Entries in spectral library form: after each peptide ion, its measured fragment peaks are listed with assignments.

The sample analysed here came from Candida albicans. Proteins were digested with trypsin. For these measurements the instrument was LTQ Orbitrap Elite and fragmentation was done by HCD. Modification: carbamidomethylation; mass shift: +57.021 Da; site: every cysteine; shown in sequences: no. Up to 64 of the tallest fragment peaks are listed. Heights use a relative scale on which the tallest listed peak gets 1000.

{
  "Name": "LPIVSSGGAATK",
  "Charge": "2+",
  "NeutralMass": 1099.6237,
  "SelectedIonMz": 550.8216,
  "peak_list": {"101.072": 142,"102.056": 158,"104.054": 115,"110.072": 482,"112.088": 59,"120.082": 579,"129.103": [707, "y1-H2O"],"130.087": [399, "y1-NH3"],"133.044": 59,"136.077": 577,"143.119": 105,"145.098": [191, "int. AT-CO"],"147.114": [655, "y1"],"157.098": 83,"157.134": 117,"158.093": 68,"171.114": 112,"173.094": [73, "int. AT"],"173.130": 133,"175.120": 358,"183.150": [1000, "a2"],"185.093": 81,"185.129": 65,"185.166": 145,"187.145": 99,"195.091": 76,"201.125": 108,"211.145": [927, "b2"],"215.141": 137,"216.099": 65,"217.082": 68,"230.151": [62, "y2-H2O"],"234.146": 67,"239.116": 130,"248.162": [284, "y2"],"260.199": 78,"283.145": 121,"288.204": 105,"294.182": 76,"310.177": 90,"310.214": [152, "int. PIV"],"319.199": [87, "y3"],"324.230": [109, "b3"],"338.184": 73,"357.251": 93,"452.228": 106,"459.721": 92,"494.281": [258, "y11++"],"504.282": [109, "y6"],"552.738": 83,"553.317": 202,"591.315": [154, "y7"],"616.350": 68,"678.346": [573, "y8"],"726.346": 142,"777.415": [788, "y9"],"788.423": 72,"817.437": 60,"821.383": 113,"839.431": 102,"888.490": 61,"890.500": [310, "y10"],"931.491": 109,"987.536": 99}
}
How sure: very strong, 99%

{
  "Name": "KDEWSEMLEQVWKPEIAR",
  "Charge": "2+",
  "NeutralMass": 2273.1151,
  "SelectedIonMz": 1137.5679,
  "peak_list": {"108.727": 141,"110.072": 433,"120.082": 380,"129.103": 591,"136.077": 391,"147.114": 316,"156.861": 183,"159.093": [309, "Imm-W"],"162.342": 154,"173.129": 191,"173.831": 148,"175.120": [427, "y1"],"183.149": 202,"196.875": 169,"200.140": [185, "int. QV-CO"],"201.124": 275,"221.130": 215,"226.120": [217, "b2-H2O"],"228.133": [166, "int. QV"],"244.132": [155, "b2"],"301.131": 188,"342.178": 170,"373.174": [176, "b3"],"400.200": 301,"434.110": 155,"580.313": 167,"585.341": [1000, "y5"],"614.296": 180,"658.365": 225,"713.428": [408, "y6"],"728.425": 211,"787.381": 159,"850.383": 175,"868.523": 197,"870.371": 171,"899.506": [517, "y7"],"998.575": [221, "y8"],"1126.642": [380, "y9"],"1128.577": [255, "p-H2O++"],"1129.045": [272, "p-NH3++"],"1130.064": 277,"1176.598": 182,"1246.589": 228,"1255.677": [364, "y10"],"1276.566": [227, "b10"],"1287.819": 178,"1368.759": [278, "y11"],"1369.741": 345,"1375.628": [226, "b11"],"1376.631": [279, "b11 isotope"],"1499.801": [320, "y12"],"1534.763": 266,"1716.879": 256}
}
How sure: very strong, 99%

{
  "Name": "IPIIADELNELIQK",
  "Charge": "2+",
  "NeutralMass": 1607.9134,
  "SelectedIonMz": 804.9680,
  "peak_list": {"101.072": [110, "Imm-Q"],"102.056": [217, "Imm-E"],"104.053": 97,"110.072": 129,"120.082": 595,"129.103": [361, "y1-H2O"],"130.087": [176, "y1-NH3"],"136.077": 516,"143.119": 107,"147.114": [324, "y1"],"157.135": 87,"159.093": 91,"173.130": 159,"175.120": 124,"183.150": [778, "a2"],"185.129": 110,"187.072": 110,"187.145": 109,"199.181": 116,"201.089": 120,"201.125": 154,"211.146": [1000, "b2"],"215.140": 94,"227.177": 99,"228.136": 89,"257.162": [121, "y2-H2O"],"258.146": [166, "y2-NH3"],"261.157": 225,"272.172": 96,"275.172": [157, "y2"],"317.130": 89,"324.230": [443, "b3"],"326.172": 114,"374.243": 110,"388.259": [101, "y3"],"395.268": [107, "int. PIIA"],"437.314": [97, "b4"],"461.222": 100,"480.333": 89,"593.420": 166,"613.349": 149,"645.310": 95,"706.503": 194,"712.414": 155,"740.376": 88,"785.370": 129,"789.431": 133,"807.428": 139,"855.397": 111,"898.463": 86,"907.505": 151,"968.471": 130,"1021.611": 193,"1037.608": 172,"1081.559": 121,"1084.582": 93,"1101.581": [139, "y9"],"1108.589": [97, "b10"],"1172.620": [317, "y10"],"1180.631": 86,"1181.622": 87,"1285.708": [278, "y11"],"1287.733": 91,"1398.798": [100, "y12"]}
}
How sure: very strong, 99%